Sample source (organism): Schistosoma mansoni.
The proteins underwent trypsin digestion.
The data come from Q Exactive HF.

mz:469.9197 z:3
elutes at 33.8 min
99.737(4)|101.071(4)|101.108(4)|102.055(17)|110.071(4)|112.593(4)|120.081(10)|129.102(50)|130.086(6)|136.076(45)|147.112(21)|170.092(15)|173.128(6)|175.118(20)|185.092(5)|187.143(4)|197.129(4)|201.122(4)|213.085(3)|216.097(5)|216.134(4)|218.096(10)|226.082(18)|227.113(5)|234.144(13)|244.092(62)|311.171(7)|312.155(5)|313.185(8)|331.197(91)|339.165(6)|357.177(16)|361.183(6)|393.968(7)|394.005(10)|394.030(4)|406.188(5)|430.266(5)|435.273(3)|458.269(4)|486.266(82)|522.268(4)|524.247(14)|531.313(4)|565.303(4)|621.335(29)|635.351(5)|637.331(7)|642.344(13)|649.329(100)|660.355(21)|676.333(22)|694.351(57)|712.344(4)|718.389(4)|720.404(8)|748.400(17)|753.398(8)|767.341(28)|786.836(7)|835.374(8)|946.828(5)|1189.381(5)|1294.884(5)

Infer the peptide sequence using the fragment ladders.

With a charge of 3+, the precursor at m/z 469.9197 amounts to 1406.737 Da as a neutral molecule.

y ladder (C-terminus first), start = water + proton (19.018):
y1 147.112: +128.094 = K
y2 234.144: +87.032 = S
y3 331.197: +97.053 = P
y4 430.266: +99.069 = V
y5 531.313: +101.047 = T
y6 660.355: +129.042 = E
Interval from the last y ion to the full peptide (MH+): 747.39 = a stretch of undetermined residues

b series (read from the N-terminus; start 1.007, a proton):
b? 486.266: +485.259 = a stretch of undetermined residues
b? 649.329: +163.063 = Y
b? 748.400: +99.071 = V

So far the sequence reads [485.259 Da]YVETVPSK, with masses in place of the unread parts.

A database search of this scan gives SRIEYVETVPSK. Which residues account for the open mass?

485.259 Da is SRIE, whose residues add up to 485.260.
The peptide's calculated mass is 1406.741 Da.

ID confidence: 99%
Fragment matches: 101.108 is imm(K) | 102.055 is imm(E) | 129.102 is y1-H2O | 130.086 is y1-NH3 | 136.076 is imm(Y) | 147.112 is y1 | 173.128 is internal-TV-CO | 185.092 is internal-PS | 197.129 is internal-VP | 201.122 is internal-TV | 216.134 is y2-H2O | 227.113 is b2-NH3 | 234.144 is y2 | 313.185 is y3-H2O | 331.197 is y3 | 430.266 is y4 | 458.269 is a4 | 486.266 is b4 | 531.313 is y5 | 621.335 is a5 | 642.344 is y6-H2O | 649.329 is b5 | 660.355 is y6 | 720.404 is a6 | 748.400 is b6